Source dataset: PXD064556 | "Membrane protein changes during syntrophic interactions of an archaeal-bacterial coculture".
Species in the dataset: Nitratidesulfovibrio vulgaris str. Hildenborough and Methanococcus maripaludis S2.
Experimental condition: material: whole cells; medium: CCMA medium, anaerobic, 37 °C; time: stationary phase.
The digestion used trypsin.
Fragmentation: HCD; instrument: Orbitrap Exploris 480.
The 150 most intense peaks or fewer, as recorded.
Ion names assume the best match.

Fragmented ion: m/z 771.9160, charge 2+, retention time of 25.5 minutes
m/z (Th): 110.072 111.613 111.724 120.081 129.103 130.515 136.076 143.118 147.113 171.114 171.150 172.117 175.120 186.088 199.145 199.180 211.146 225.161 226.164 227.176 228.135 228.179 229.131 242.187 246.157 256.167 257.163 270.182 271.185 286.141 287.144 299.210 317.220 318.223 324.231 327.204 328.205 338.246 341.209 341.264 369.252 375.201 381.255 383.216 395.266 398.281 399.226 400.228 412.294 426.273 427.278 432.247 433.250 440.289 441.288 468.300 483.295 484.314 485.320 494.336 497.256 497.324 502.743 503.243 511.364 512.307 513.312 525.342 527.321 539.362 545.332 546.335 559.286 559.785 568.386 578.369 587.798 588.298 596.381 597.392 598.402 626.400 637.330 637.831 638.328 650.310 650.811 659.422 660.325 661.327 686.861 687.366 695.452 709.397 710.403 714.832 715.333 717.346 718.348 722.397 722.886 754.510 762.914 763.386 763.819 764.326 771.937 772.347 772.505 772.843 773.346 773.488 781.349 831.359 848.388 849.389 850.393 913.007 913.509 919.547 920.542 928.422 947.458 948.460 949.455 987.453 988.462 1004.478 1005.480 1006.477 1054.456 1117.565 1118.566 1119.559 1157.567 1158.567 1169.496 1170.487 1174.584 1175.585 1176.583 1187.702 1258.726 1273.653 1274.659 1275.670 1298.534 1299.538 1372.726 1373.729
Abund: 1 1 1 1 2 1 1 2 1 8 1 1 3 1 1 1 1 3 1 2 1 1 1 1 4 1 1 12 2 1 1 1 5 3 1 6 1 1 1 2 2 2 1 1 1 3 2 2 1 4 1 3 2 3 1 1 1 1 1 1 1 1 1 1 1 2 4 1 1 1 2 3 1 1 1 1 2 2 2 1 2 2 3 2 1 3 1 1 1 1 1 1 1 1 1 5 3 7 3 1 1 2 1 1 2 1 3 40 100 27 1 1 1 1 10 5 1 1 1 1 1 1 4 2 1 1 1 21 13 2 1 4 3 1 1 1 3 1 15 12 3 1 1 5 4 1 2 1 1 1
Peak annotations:
175.120 → y1 +R
246.157 → y2 +A
383.216 → y3 +H
497.256 → y4 +N
660.325 → y5 +Y
717.346 → y6 +G
848.388 → y7 +M
947.458 → y8 +V
1004.478 → y9 +G
502.743 → y9(2+)
1117.565 → y10 +I
559.286 → y10(2+)
1174.584 → y11 +G
587.798 → y11(2+)
1273.653 → y12 +V
637.330 → y12(2+)
1372.726 → y13 +V
686.861 → y13(2+)
171.114 → b2 +VA
270.182 → b3 +V
369.252 → b4 +V
426.273 → b5 +G
539.362 → b6 +I
596.381 → b7 +G
695.452 → b8 +V
229.131 → y2-NH3
831.359 → y7-NH3
987.453 → y9-NH3
1157.567 → y11-NH3
578.369 → b7-H2O
143.118 → a2
242.187 → a3
398.281 → a5
511.364 → a6
568.386 → a7
762.914 → parent-H2O(2+)
171.150 → int VV-CO
199.145 → int VV
228.135 → int GIG
256.167 → int VVG
327.204 → int AVVG
110.072 → Imm-H
136.076 → Imm-Y
172.117 → b2 isotope
271.185 → b3 isotope
328.205 → int AVVG isotope
427.278 → b5 isotope
503.243 → y9(2+) isotope
559.785 → y10(2+) isotope
588.298 → y11(2+) isotope
637.831 → y12(2+) isotope
638.328 → y12(2+) 2nd isotope
661.327 → y5 isotope
687.366 → y13(2+) isotope
718.348 → y6 isotope
849.389 → y7 isotope
850.393 → y7 2nd isotope
948.460 → y8 isotope
988.462 → y9-NH3 isotope
1005.480 → y9 isotope
1006.477 → y9 2nd isotope
1118.566 → y10 isotope
1158.567 → y11-NH3 isotope
1175.585 → y11 isotope
1176.583 → y11 2nd isotope
1274.659 → y12 isotope
1275.670 → y12 2nd isotope
1373.729 → y13 isotope
Best candidate: VAVVGIGVMGYNHAR
Estimated probability: 0.99
Other candidates: none
Mass error: +2.4 ppm; Bond coverage: 13 of 14; Species: Methanococcus maripaludis; Residues whose order the peaks leave open: V1-A2